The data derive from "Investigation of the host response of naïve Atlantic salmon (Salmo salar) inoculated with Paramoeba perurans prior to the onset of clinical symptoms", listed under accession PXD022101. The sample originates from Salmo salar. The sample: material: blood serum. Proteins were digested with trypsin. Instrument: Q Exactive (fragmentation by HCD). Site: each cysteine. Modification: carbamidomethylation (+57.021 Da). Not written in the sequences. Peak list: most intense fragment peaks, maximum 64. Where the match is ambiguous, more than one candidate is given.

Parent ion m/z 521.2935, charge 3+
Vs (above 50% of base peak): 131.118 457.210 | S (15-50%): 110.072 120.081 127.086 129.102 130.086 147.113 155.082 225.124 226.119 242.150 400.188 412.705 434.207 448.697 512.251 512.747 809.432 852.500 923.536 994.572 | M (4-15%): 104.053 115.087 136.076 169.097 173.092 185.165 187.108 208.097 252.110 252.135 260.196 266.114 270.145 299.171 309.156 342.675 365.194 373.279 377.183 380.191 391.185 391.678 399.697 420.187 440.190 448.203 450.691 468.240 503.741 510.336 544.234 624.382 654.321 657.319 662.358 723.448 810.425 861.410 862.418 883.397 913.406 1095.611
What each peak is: [(147.113, "y1"), (260.196, "y2"), (373.279, "y3"), (510.336, "y4"), (624.382, "y5"), (723.448, "y6"), (852.500, "y7"), (923.536, "y8"), (994.572, "y9"), (1095.611, "y10"), (242.150, "b2"), (299.171, "b3"), (129.102, "y1-H2O"), (130.086, "y1-NH3"), (225.124, "b2-NH3"), (226.119, "internal-GPA"), (252.135, "internal-PAT-H2O"), (270.145, "internal-PAT"), (365.194, "internal-NHI"), (110.072, "imm(H)")]
Candidate: LQGPATAAEVNHILK
Assignment confidence: 99%
Alternative assignments: -
Mods: none; Formula: C69H116N20O21; Precursor error: -2.4 ppm; Explained intensity: 32%; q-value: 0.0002; Source protein: Glycerol-3-phosphate dehydrogenase [NAD(+)] (LOC100136539, Q98SJ9); Protein positions: 298-312; Measured neutral mass: 1560.859 Da